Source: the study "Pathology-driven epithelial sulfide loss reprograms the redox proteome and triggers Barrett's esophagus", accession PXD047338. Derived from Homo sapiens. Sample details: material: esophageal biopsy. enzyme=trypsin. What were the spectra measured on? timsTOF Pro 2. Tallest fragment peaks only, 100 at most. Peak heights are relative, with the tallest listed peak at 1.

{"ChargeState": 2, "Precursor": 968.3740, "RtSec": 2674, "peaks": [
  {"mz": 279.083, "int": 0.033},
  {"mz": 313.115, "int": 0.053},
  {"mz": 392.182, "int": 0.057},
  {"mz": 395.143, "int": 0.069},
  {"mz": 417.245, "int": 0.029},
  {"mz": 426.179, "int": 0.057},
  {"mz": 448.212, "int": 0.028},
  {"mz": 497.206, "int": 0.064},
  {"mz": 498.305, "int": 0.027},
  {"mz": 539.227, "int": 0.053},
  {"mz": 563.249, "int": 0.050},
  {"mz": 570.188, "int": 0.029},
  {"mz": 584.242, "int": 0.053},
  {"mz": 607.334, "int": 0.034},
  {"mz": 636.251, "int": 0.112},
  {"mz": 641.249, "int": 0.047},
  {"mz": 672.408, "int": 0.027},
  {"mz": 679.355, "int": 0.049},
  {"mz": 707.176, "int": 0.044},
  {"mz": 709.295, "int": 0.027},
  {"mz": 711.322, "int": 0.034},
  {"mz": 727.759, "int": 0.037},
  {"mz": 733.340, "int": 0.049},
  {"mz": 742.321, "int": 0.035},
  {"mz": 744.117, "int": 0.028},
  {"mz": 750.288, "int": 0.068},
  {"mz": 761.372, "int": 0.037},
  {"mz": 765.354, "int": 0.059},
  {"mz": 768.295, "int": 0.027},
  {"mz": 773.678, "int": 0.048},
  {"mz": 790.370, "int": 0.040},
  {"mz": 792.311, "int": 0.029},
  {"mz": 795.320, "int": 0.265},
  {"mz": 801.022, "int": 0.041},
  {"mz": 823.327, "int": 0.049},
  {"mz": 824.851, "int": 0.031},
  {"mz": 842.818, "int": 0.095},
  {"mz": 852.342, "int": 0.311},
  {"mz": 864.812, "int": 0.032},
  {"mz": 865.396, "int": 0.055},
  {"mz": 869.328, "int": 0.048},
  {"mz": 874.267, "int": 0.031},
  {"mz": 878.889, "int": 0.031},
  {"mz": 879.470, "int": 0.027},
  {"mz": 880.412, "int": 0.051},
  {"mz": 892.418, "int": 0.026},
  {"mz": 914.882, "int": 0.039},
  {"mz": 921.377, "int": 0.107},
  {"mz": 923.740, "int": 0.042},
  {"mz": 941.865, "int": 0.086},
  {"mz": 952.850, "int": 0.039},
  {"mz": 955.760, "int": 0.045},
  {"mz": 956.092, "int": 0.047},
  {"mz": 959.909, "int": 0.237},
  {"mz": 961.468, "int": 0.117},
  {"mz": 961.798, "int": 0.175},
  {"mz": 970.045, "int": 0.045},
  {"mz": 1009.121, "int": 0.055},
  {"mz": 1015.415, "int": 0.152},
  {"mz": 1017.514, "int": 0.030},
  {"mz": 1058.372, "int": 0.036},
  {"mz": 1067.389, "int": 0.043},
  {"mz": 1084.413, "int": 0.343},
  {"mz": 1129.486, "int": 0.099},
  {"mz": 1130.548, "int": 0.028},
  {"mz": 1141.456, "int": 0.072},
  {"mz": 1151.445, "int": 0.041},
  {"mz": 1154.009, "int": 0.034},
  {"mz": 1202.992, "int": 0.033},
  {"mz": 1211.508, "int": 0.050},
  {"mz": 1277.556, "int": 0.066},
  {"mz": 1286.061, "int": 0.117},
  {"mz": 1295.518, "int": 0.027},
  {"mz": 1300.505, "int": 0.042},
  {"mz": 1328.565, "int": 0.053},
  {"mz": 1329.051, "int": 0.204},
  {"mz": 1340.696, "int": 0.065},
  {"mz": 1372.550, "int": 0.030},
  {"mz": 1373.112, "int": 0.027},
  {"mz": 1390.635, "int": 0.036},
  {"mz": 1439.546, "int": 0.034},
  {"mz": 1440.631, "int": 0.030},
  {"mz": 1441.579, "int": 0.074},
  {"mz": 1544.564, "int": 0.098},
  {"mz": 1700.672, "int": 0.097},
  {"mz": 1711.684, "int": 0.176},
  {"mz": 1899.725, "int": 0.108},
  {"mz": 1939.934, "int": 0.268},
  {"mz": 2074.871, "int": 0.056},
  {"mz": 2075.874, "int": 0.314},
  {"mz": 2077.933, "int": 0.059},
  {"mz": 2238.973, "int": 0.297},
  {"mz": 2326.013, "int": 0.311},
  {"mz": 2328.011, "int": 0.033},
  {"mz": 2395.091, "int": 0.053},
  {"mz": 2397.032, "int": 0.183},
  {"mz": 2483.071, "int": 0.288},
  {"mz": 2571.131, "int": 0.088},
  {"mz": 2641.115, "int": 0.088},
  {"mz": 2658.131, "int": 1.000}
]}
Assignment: NM[+15.9949]GGPYGGGNYGPGGSGGSGGY 70%; NMGGP[+15.9949]YGGGNYGPGGSGGSGGY 20%
Source protein: Heterogeneous nuclear ribonucleoproteins A2/B1 (HNRNPA2B1, P22626) | Taxon: Homo sapiens | Neutral mass: 1934.733 Da
Peak annotations (best match):
497.206: y6
584.242: y7
636.251: b6
641.249: y8
750.288: b8
795.320: y10
852.342: y11
1015.415: y12
1067.389: b11-NH3
1084.413: b11
1141.456: b12
1295.518: b14
1300.505: y16
1439.546: b16